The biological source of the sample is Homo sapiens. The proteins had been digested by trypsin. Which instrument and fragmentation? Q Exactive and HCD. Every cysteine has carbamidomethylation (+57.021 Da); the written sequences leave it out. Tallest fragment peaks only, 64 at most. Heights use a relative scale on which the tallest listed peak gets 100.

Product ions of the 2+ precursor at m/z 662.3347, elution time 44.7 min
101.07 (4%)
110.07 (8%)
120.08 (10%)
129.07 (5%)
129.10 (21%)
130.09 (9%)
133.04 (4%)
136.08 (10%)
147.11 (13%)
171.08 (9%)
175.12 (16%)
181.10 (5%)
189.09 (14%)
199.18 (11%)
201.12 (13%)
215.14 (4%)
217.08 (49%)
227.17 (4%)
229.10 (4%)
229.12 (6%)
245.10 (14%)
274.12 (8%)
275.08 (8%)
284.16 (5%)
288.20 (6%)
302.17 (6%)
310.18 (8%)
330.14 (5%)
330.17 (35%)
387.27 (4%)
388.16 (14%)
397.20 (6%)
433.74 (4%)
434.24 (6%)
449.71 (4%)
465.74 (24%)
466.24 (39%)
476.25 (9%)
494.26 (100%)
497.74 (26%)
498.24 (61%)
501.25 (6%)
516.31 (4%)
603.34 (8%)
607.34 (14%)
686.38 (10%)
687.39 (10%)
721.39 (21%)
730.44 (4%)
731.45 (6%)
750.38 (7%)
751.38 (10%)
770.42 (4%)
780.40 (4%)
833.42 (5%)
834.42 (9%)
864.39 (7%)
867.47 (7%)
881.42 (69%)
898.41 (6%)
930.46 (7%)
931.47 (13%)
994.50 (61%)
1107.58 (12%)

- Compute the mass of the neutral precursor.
  The m/z less the proton mass (1.00728), all multiplied by 2, is 1322.655 Da.

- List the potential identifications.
  TDILCNLPSYK [confident]

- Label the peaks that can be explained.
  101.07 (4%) n/a
110.07 (8%) n/a
120.08 (10%) n/a
129.07 (5%) n/a
129.10 (21%) y1-H2O
130.09 (9%) y1-NH3
133.04 (4%) immonium C(cam)
136.08 (10%) immonium Y
147.11 (13%) y1
171.08 (9%) n/a
175.12 (16%) n/a
181.10 (5%) n/a
189.09 (14%) a2
199.18 (11%) internal IL-CO
201.12 (13%) internal DI-CO
215.14 (4%) n/a
217.08 (49%) b2
227.17 (4%) internal IL
229.10 (4%) n/a
229.12 (6%) internal DI
245.10 (14%) n/a
274.12 (8%) internal LC
275.08 (8%) internal CN
284.16 (5%) n/a
288.20 (6%) n/a
302.17 (6%) a3
310.18 (8%) y2
330.14 (5%) n/a
330.17 (35%) b3
387.27 (4%) n/a
388.16 (14%) internal LCN
397.20 (6%) y3
433.74 (4%) n/a
434.24 (6%) n/a
449.71 (4%) n/a
465.74 (24%) n/a
466.24 (39%) n/a
476.25 (9%) y4-H2O
494.26 (100%) y4
497.74 (26%) n/a
498.24 (61%) n/a
501.25 (6%) internal ILCN
516.31 (4%) n/a
603.34 (8%) n/a
607.34 (14%) y5
686.38 (10%) n/a
687.39 (10%) n/a
721.39 (21%) y6
730.44 (4%) n/a
731.45 (6%) n/a
750.38 (7%) n/a
751.38 (10%) n/a
770.42 (4%) n/a
780.40 (4%) n/a
833.42 (5%) n/a
834.42 (9%) n/a
864.39 (7%) y7-NH3
867.47 (7%) n/a
881.42 (69%) y7
898.41 (6%) n/a
930.46 (7%) n/a
931.47 (13%) n/a
994.50 (61%) y8
1107.58 (12%) y9

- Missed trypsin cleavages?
  No.

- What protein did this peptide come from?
  F-box/SPRY domain-containing protein 1 (FBXO45, P0C2W1), residues 94 to 104.